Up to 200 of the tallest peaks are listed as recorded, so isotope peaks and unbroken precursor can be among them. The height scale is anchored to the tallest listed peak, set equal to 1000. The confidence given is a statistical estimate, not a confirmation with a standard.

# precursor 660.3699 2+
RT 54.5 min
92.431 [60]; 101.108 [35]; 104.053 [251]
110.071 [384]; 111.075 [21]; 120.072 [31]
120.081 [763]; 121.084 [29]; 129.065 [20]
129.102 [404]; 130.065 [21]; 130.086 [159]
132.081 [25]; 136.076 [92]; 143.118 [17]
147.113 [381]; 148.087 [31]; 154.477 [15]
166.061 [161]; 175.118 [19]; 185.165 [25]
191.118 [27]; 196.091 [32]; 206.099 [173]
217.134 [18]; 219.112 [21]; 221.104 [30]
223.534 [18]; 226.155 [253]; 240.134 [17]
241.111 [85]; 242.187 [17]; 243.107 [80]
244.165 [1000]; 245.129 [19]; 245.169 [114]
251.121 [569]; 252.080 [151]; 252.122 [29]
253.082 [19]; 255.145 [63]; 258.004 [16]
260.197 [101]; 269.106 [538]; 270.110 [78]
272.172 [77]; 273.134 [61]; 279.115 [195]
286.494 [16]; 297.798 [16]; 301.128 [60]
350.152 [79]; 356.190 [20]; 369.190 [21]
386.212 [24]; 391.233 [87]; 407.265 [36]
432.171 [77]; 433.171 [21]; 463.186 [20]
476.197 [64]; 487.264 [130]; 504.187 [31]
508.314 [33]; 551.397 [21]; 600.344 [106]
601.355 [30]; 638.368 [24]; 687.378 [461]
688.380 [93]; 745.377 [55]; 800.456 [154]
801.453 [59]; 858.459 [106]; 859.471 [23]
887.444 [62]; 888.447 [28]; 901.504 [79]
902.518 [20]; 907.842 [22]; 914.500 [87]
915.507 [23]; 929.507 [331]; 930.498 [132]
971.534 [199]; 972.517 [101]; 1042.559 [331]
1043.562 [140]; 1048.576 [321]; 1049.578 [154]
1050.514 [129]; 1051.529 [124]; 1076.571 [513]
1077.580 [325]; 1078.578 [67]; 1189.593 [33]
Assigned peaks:
244.165	y2+
120.081	imm(F)
1076.571	b10+
129.102	y1-H2O+
147.113	y1+
929.507	b9+
1077.580	b10+ isotope
1048.576	a10+
226.155	y2-H2O+
130.086	y1-NH3+
1049.578	a10+ isotope
245.169	y2+ isotope
858.459	b8+
391.233	y3+
901.504	a9+
1078.578	b10+ 2nd isotope
745.377	b7+
101.108	imm(K)
121.084	imm(F) isotope
Proposed sequence: SSSIRDVIAFPK
Confidence: 90%
Modified residues: none; Calculated mass: 1318.7245 Da; Explained intensity: 44%; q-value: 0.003; Source protein: Aspartate--tRNA(Asp/Asn) ligase (aspS, A0A2T6SKF6); Protein positions: 537-548; Protein's organism: Helicobacter pylori; Measured neutral mass: 1318.725 Da; Residues the ladder does not order: S1-V7
Likely interfering peptide: MFAGNLSLTNPR, 2+, precursor 660.84. Ions: y1+ 175.118, y2+ 272.172, b2+ 279.115, b3+ 350.152, y3+ 386.212, y4+ 487.264, y5+ 600.344, y6+ 687.378, y7+ 800.456, y8+ 914.500, y10+ 1042.559

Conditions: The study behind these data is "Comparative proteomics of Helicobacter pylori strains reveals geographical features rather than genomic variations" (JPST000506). The sample: organism: Helicobacter pylori. The proteins were cleaved with trypsin.